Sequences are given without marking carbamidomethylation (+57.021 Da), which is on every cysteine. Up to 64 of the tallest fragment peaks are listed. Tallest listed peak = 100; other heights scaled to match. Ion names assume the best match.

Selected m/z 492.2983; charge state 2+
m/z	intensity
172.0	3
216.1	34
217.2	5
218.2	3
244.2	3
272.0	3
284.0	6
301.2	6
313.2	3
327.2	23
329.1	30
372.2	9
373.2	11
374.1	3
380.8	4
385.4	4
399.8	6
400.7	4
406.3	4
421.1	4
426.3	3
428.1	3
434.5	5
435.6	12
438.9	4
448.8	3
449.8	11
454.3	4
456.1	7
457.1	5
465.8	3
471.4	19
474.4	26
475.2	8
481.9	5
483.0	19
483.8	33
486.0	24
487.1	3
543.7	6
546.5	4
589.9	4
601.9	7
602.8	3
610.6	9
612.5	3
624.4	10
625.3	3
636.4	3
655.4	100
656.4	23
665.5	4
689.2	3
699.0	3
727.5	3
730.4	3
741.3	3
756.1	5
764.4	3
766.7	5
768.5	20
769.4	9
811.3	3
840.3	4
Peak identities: 655.4 [y6] | 768.5 [y7] | 216.1 [b2] | 329.1 [b3] | 426.3 [b4] | 313.2 [y3-18] | 636.4 [b6-17] | 301.2 [a3] | 656.4 [y6 iso1] | 769.4 [y7 iso1]
Sequence: TNIPINIAK
Match confidence: 0.90
PTMs: none; Monoisotopic mass: 982.5811 Da; Protein: Flavodoxin-like domain-containing protein (KP509_22G003200, A0A8T2S5E4); Location: 474-482; Organism: Ceratopteris richardii; Neutral mass: 982.582 Da; Order not fixed by the main ion series: T1-N2, I5-K9

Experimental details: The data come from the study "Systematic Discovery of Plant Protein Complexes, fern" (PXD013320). The sample under study is from Ceratopteris richardii. The sample: run type: fraction series; material: frond extract; extract: native extract, size exclusion chromatography. Proteolysis: trypsin. Note that the instrument was Orbitrap Fusion. Expect fragment mass errors of up to 0.5 m/z.